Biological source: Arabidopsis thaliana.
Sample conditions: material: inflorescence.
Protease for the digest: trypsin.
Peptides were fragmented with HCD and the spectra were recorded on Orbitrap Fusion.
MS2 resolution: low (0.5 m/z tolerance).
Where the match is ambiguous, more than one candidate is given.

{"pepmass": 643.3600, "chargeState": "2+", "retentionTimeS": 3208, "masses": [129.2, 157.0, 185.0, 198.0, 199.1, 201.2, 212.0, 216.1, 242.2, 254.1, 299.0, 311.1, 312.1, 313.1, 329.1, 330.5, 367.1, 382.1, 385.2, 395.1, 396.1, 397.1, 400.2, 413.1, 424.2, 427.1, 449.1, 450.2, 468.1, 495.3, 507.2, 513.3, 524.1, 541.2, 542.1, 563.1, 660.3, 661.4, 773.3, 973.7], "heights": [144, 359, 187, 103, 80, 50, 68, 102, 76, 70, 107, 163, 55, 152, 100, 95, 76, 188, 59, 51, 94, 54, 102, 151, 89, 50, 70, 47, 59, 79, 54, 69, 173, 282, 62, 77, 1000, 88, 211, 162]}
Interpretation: ALQSLIPNSNKT (confident)
Theoretical neutral mass: 1284.7038 Da | Error: +1.3 ppm | Precursor neutral mass: 1284.705 Da | Termini: one end was not made by the enzyme | Order taken from the database: A1-L2, S9-T12
Peaks accounted for:
  157.0 a2
  185.0 b2
  313.1 b3
  330.5 y6^2+
  382.1 b4-H2O
  400.2 b4
  449.1 y4
  495.3 b5-H2O
  513.3 b5
  563.1 y5
  660.3 y6
  661.4 y6 isotope
  773.3 y7
  973.7 y9